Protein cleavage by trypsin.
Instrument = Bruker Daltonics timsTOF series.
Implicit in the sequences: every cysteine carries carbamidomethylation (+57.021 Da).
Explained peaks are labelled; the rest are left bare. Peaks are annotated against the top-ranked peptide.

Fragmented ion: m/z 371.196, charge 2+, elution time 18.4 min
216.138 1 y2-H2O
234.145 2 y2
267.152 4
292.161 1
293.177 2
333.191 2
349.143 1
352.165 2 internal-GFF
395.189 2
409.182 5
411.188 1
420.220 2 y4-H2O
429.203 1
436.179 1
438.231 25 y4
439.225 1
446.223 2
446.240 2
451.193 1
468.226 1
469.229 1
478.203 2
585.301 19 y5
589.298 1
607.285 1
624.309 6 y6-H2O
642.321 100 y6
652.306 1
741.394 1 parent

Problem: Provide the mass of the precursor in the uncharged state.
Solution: 740.377 Da = 2 × (m/z − 1.00728).

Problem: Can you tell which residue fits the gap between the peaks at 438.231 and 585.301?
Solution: The gap amounts to 147.070; the matching residue is phenylalanine (F) at residue mass 147.068.

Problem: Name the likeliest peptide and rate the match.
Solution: VGFFGSK - probable

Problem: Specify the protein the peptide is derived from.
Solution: Dedicator of cytokinesis protein 8 (DOCK8, Q8NF50), residues 1797 to 1803.